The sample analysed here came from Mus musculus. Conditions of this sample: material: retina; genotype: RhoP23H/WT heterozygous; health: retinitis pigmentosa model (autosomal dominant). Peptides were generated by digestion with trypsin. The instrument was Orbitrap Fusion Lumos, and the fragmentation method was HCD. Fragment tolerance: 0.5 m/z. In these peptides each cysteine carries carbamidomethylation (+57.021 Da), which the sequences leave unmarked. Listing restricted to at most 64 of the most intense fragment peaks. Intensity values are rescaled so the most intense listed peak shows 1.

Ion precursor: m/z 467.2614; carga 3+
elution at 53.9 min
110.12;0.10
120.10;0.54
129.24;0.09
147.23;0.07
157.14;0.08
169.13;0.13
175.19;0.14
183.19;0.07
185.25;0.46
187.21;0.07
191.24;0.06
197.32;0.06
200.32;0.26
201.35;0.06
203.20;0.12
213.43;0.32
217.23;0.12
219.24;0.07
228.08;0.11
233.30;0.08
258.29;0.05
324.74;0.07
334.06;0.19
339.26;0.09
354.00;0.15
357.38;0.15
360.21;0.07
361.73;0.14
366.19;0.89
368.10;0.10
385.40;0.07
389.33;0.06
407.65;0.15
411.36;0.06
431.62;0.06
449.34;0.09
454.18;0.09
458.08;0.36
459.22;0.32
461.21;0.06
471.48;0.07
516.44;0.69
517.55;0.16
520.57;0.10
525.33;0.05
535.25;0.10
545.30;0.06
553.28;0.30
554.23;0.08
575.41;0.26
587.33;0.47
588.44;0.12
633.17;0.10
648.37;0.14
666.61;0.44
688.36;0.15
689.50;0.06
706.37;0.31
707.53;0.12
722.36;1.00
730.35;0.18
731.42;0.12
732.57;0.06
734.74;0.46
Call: PASTPVIFAGGQVR, 0.99
Modified residues: none; Formula: C63H102N18O18; Calculated monoisotopic mass: 1398.7619 Da; Explained intensity: 35%; Backbone bonds with an ion: 9 of 13; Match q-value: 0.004; From protein: Pcbp3 protein (Pcbp3, Q8CFQ6); Residues: 182-195; Taxon: Mus musculus; Order not fixed by the main ion series: P1-A2, S3-T4, G11-V13
Assignments:
mz,ion
120.10,imm. F
157.14,y1-H2O
169.13,b2
175.19,y1
324.74,b7-H2O^2
334.06,b7^2
339.26,b4-H2O
357.38,b4
368.10,y7^2
385.40,y3-NH3
407.65,b8^2
454.18,b5
471.48,b10^2
516.44,y5
517.55,y5 M+1
553.28,b6
554.23,b6 M+1
587.33,y6
588.44,y6 M+1
666.61,b7